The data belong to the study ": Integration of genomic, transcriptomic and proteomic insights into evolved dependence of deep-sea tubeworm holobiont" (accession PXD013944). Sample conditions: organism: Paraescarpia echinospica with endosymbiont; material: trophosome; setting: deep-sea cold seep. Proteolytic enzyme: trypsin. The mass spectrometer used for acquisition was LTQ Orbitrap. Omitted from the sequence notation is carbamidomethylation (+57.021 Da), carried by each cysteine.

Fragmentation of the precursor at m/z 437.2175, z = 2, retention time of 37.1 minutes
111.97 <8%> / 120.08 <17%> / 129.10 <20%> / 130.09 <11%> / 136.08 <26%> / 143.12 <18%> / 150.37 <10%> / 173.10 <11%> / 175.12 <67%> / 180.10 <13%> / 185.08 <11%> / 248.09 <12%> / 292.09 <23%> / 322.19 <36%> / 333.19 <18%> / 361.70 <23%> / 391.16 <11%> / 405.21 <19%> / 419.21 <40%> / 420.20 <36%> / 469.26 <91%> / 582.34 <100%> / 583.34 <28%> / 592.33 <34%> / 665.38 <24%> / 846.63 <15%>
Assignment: SGM(+15.99)IFFR, fairly high
Chemical formula: C40H60N10O10S; Theoretical neutral mass: 872.4215 Da; Precursor mass error: -1.2 ppm; Explained intensity: 50%; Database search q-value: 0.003; Neutral mass: 872.420 Da; Order not fixed by the main ion series: S1-M3
Matched peaks:
582.34,y4
469.26,y3
175.12,y1
322.19,y2
665.38,y5-CH4SO
292.09,b3
120.08,immonium F